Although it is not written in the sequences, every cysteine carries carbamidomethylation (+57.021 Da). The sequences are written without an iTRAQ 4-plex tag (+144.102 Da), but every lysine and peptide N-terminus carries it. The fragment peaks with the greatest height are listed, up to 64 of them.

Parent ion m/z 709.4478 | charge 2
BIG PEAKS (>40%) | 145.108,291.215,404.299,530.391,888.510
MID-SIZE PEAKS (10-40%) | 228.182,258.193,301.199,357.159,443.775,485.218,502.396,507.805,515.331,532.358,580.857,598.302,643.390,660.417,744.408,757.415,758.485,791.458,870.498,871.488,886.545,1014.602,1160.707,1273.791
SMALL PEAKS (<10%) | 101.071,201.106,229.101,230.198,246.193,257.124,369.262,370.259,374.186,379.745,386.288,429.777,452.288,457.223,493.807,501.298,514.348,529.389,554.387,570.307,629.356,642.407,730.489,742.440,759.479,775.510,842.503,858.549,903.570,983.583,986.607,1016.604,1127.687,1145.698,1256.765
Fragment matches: 291.215: y1 +K; 404.299: y2 +I; 532.358: y3 +Q; 660.417: y4 +Q; 791.458: y5 +M; 888.510: y6 +P; 1160.707: y7 +K; 580.857: y7^2; 258.193: b1 +L; 530.391: b2 +K; 758.485: b4 +PM; 379.745: b4^2; 886.545: b5 +Q; 443.775: b5^2; 1014.602: b6 +Q; 507.805: b6^2; 1127.687: b7 +I; 386.288: y2-18; 514.348: y3-18; 515.331: y3-17; 642.407: y4-18; 643.390: y4-17; 871.488: y6-17; 230.198: a1; 502.396: a2; 730.489: a4; 858.549: a5; 986.607: a6; 201.106: int. PM-28; 229.101: int. PM; 257.124: int. QQ; 357.159: int. PMQ; 370.259: int. KP; 485.218: int. PMQQ; 501.298: int. KPM; 598.302: int. PMQQI; 629.356: int. KPMQ; 101.071: imm(Q); 145.108: intact tag
Best match: LKPMQQIK (99%)
Modified residues: only the fixed ones; Formula: C56[13C]9H116N15[15N]3O14S; Theoretical neutral mass: 1416.8852 Da; Backbone bonds with an ion: 7 of 7; Termini: one end was not made by the enzyme; Order not shown by the fragments: none

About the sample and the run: Sample from Mus musculus. Sample details: material: sperm; itraq mix: Cmtm4 knockout and wild type. Protease: trypsin. Acquisition instrument: Q Exactive.